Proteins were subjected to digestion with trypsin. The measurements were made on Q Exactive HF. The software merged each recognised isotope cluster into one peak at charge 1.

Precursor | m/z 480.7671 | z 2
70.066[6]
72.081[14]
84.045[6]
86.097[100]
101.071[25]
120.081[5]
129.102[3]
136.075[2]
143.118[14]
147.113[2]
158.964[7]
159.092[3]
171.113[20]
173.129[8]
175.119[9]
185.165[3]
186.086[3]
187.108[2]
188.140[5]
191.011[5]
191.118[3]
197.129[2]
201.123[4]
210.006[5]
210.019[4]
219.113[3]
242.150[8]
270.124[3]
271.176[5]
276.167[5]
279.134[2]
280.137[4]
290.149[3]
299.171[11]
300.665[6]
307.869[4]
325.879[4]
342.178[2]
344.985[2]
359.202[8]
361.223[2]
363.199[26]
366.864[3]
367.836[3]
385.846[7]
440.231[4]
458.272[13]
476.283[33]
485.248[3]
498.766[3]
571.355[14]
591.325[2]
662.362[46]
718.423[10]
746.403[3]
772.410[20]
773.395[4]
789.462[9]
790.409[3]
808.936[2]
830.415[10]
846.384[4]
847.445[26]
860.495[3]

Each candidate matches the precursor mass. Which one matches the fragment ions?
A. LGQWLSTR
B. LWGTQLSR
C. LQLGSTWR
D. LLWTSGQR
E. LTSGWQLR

A, which is LGQWLSTR. Ion matches (b and y): 9 for A, 2 for B, 3 for C, 2 for D and 3 for E.

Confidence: 99%
Peak labels:
imm(L/I) 86.10
y5 662.36
y4 476.28
y7 847.45
y3 363.20
imm(Q) 101.07
y6-H2O 772.41
b2 171.11
a2 143.12
y4-H2O 458.27
b3 299.17
y7-NH3 830.42
y1 175.12
internal-LS-CO 173.13
imm(Q-NH3) 84.05
a3 271.18
y2 276.17
y6-NH3 773.40
internal-LS 201.12
b4 485.25
imm(W) 159.09
internal-GQ 186.09